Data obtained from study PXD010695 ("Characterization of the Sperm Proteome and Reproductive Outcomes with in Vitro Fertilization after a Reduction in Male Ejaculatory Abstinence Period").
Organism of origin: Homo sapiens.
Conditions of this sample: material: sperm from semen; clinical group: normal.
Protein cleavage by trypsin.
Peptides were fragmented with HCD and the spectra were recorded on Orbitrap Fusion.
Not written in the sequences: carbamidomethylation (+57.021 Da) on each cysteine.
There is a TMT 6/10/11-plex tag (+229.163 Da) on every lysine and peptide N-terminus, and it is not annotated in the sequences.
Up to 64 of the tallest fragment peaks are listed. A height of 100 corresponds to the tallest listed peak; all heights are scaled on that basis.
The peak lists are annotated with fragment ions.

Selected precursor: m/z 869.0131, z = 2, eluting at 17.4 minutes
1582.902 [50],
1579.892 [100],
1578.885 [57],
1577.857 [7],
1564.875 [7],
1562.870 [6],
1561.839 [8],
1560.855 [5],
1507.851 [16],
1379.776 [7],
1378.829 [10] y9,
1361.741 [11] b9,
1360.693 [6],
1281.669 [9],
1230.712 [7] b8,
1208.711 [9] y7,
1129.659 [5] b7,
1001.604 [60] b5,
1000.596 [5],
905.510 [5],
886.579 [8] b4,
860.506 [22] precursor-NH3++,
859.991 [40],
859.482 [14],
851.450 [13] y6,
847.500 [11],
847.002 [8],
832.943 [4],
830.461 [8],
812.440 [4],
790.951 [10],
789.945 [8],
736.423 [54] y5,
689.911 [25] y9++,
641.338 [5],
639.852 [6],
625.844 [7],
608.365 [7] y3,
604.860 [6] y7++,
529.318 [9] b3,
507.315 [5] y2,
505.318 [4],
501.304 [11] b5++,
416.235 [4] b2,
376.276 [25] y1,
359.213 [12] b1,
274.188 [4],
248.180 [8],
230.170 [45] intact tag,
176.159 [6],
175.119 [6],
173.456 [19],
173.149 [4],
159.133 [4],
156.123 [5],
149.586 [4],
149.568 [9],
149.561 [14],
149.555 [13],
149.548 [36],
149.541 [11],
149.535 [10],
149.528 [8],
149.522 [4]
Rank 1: EGIKDGATMK (confidence 99%)
Molecular formula: C67[13C]12H136N15[15N]3O22S
Theoretical neutral mass: 1736.0111 Da
Intensity explained: 37%
Bonds covered: 8 of 9
Stretches of unproven order: G6-A7